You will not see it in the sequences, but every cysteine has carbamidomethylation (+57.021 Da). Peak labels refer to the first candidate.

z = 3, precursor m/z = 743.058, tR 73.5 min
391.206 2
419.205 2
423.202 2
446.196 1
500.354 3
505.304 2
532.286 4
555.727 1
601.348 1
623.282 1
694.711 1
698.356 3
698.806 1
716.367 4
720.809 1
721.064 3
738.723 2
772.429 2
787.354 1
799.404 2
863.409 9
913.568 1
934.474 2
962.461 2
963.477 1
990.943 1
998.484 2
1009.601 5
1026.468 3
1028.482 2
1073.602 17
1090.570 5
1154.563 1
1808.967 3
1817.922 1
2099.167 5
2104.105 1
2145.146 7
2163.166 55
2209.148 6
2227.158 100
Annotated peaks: 500.354 (y4) | 1073.602 (y9) | 601.348 (y10++ +K) | 1808.967 (y15) | 419.205 (b3 +RFD) | 532.286 (b4 +L) | 716.367 (b6 +PS) | 863.409 (b7 +M[+15.9949]) | 1026.468 (b8 +Y) | 1154.563 (b9 +K) | 1009.601 (y9-CH4SO) | 698.356 (b6-H2O) | 799.404 (b7-CH4SO) | 423.202 (b7-H2O++) | 1090.570 (b9-CH4SO) | 391.206 (a3) | 2227.158 (precursor) | 623.282 (int. PSM[+15.9949]YK)
Peptide candidates:
* RFDLPSM[+15.9949]YKPTM[+15.9949]LDLVLR | probable
Intensity explained: 62%
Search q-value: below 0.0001

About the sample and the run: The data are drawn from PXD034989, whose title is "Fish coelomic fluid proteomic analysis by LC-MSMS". Protein digestion was performed with trypsin. Tandem mass spectra were obtained on timsTOF Pro.